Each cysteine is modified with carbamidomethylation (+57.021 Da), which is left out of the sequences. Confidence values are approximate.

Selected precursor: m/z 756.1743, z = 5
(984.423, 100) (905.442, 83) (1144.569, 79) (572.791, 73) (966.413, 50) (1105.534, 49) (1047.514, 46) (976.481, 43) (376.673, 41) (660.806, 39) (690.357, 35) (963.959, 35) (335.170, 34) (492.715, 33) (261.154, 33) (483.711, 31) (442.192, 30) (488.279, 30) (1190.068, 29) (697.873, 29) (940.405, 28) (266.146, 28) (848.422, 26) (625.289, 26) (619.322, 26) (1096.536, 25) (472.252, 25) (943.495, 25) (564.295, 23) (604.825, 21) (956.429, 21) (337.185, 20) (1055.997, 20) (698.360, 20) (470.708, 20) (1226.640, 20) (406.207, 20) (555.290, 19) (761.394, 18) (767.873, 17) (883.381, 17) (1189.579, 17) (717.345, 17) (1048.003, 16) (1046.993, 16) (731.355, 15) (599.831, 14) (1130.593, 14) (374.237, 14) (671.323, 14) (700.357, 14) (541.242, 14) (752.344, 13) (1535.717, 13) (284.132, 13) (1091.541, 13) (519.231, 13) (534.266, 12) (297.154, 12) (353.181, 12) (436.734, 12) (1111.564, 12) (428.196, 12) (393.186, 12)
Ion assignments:
261.15 → y2+
266.15 → internal PPA
284.13 → b5++
297.15 → internal PAAG
337.19 → internal PPAA
353.18 → internal PAPS
374.24 → y3+
376.67 → b8++
393.19 → internal PSHA
442.19 → b9++
483.71 → b10-H2O++
488.28 → y4+
492.72 → b10++
541.24 → b11++
572.79 → y12++
619.32 → y5+
625.29 → b13++
660.81 → b14++
690.36 → y6+
717.35 → b15++
752.34 → b8+
761.39 → y7+
767.87 → b16++
848.42 → y8+
883.38 → b9+
905.44 → y9+
956.43 → a10+
963.96 → b20++
966.41 → b10-H2O+
976.48 → y10+
984.42 → b10+
1046.99 → b22-H2O++
1047.51 → y11+
1056.00 → b22++
1096.54 → b23-H2O++
1105.53 → b23++
1144.57 → y12+
1189.58 → b25++
Ranking:
  DRSHAAGGMTPPAALTPSHAPSVPAPSAPAAGSAAMNINK [99%]
Elemental formula: C160H258N50O52S2; Precursor error: -4.5 ppm; Explained intensity: 71%; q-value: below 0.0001; Protein: Uncharacterized protein (NITMOv2_0954, A0A0K2G8V4); Protein positions: 136-175; Protein's organism: Nitrospira moscoviensis; Precursor neutral mass: 3775.835 Da; Order taken from the database: D1-A5, A6-G8, P12-A13, P17-A20, P21-S22, P24-A25, P26-A28, N39-K40

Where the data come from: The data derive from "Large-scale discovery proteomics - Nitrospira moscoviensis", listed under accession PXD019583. Sample species: Nitrospira moscoviensis. Sample details: run type: fraction series; strain: M-1; genome: NZ_CP011801.1; material: cells; medium: NOB mineral salts medium with nitrite; setting: membrane bioreactor, steady state; extract: soluble protein fraction, high pH reversed-phase fractionated; fraction: high pH fraction 6. Protein cleavage by trypsin. The measurements were made on Q Exactive.